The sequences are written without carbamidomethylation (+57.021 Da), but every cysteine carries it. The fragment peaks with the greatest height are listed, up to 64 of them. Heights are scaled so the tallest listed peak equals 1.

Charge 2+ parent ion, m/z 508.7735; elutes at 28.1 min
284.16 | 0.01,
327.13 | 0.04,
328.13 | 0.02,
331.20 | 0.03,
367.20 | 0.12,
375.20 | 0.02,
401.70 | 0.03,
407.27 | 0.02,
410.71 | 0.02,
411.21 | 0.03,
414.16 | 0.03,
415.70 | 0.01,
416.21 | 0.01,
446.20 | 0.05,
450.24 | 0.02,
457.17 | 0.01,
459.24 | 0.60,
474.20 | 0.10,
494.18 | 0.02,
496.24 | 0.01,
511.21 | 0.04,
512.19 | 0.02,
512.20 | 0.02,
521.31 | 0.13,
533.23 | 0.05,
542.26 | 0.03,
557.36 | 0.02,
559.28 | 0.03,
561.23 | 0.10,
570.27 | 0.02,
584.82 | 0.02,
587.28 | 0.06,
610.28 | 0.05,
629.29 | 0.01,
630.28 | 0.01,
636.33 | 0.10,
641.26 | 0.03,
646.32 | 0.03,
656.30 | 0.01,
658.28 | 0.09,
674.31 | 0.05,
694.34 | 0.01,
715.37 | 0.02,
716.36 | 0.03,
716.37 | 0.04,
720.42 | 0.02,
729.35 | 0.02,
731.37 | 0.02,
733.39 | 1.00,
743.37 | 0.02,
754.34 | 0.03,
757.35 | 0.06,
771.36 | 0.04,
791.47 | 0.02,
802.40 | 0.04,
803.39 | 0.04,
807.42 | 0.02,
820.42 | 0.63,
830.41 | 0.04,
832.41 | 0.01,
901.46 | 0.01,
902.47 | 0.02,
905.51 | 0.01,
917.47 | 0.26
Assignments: {"407.27": "y3", "521.31": "y4", "636.33": "y5", "733.39": "y6", "367.20": "y6^2", "820.42": "y7", "410.71": "y7^2", "917.47": "y8", "459.24": "y8^2", "284.16": "b3", "496.24": "b5", "610.28": "b6", "757.35": "b7", "715.37": "y6-18", "716.36": "y6-17", "802.40": "y7-18", "803.39": "y7-17", "401.70": "y7-18^2", "450.24": "y8-18^2", "729.35": "a7", "327.13": "internal PDN", "375.20": "internal NFI", "414.16": "internal SPDN", "474.20": "internal PDNF", "511.21": "internal PSPDN", "587.28": "internal PDNFI", "658.28": "internal PSPDNF"}
Plausible peptides:
1. VPSPDNFIK	99%
PTMs: none
Elemental formula: C47H73N11O14
Mass error: -1.4 ppm
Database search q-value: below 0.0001
Protein match: Probable malate:quinone oxidoreductase (mqo, A0A444VU90)
Protein positions: 106-114
Precursor neutral mass: 1015.532 Da
Order not shown by the fragments: I8-K9

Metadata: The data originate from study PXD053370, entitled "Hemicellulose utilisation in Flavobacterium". Source organism: Flavobacterium sp. F52. Cultures harvested at mid-late growth, lysed by boiling in LDS buffer, single SDS-PAGE gel band excised, reduced/alkylated, trypsin digested; nanoLC-ESI-MS/MS on Orbitrap Fusion, 60 min gradient, 25 cm column; MaxQuant LFQ. Experimental condition: material: whole cells; medium: minimal A medium with glucose. The protease here was trypsin. Data were collected on Orbitrap Fusion.